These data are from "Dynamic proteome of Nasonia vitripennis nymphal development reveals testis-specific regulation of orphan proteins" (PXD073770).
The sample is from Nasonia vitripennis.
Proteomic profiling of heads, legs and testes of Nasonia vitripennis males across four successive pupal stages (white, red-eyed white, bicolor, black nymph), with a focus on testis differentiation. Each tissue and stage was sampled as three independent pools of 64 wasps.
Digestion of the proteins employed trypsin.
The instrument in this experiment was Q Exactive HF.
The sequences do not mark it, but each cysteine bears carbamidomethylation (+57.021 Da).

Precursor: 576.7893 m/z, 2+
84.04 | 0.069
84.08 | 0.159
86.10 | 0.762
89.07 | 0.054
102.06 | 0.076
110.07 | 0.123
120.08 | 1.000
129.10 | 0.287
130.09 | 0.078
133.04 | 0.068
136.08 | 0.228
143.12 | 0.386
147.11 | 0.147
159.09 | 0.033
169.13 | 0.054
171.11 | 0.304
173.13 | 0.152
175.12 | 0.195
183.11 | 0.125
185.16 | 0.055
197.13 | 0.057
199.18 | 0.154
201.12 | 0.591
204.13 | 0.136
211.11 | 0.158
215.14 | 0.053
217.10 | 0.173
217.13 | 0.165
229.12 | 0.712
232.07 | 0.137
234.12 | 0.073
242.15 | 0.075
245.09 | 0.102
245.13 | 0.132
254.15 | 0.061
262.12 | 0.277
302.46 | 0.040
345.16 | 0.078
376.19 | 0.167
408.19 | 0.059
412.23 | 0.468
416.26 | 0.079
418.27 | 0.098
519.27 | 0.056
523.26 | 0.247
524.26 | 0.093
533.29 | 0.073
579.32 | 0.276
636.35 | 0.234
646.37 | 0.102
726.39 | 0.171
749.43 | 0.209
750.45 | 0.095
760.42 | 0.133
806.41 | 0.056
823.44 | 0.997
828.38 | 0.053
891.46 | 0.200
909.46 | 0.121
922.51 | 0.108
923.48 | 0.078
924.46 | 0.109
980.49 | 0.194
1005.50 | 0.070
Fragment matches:
120.08: imm F
86.10: imm L/I
129.10: y1-H2O+
262.12: b2+
891.46: y8+
84.08: imm K-NH3
147.11: y1+
204.13: y2+
760.42: y7+
245.09: b2-NH3+
646.37: y6+
418.27: y4+
130.09: y1-NH3+
533.29: y5+
234.12: a2+
1005.50: y9+
Top candidate: FNMNLDTLGK
Conf.: confident
Lower-ranked matches: none
PTMs: none
Calculated monoisotopic mass: 1151.5645 Da
Precursor error: -0.4 ppm
Bond coverage: 8 of 9
Source protein: Putative odorant binding protein 9 (OBP09, G8B1L4)
Protein positions: 89-98
Taxon: Nasonia vitripennis
Order taken from the database: T7-L8
Further peaks fit a co-eluting peptide: EVVPFYIQR (2+, m/z 575.82): y1+ 175.12, b2+ 229.12, y3+ 416.26, y4+ 579.32, y5+ 726.39, y6+ 823.44, y7+ 922.51